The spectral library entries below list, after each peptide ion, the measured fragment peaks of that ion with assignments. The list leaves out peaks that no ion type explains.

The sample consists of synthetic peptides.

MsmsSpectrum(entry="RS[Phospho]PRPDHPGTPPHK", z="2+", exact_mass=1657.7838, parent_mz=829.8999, x=[284.172, 324.107, 381.225, 460.267, 478.277, 577.260, 636.346, 691.364, 707.858, 715.389, 733.399, 756.844, 757.345, 780.910, 789.340, 820.893, 821.394, 852.447, 870.458, 926.398, 1082.540, 1083.542, 1163.510, 1335.691], int=[1, 3, 1, 2, 12, 2, 1, 4, 3, 2, 5, 2, 2, 100, 11, 7, 9, 7, 8, 4, 1, 2, 5, 2], label=["y2", "b2", "y3", "y4-H2O", "y4", "b4", "y6", "b6-H3PO4", "b13-H3PO4 2+", "y7-H2O", "y7", "b13 2+", "b13 2+ isotope", "p-H3PO4 2+", "b6", "p-H2O 2+", "p-H2O 2+ isotope", "y8-H2O", "y8", "b7", "y10", "b10-H3PO4", "b10-H2O", "y12"])
ID confidence: 0.99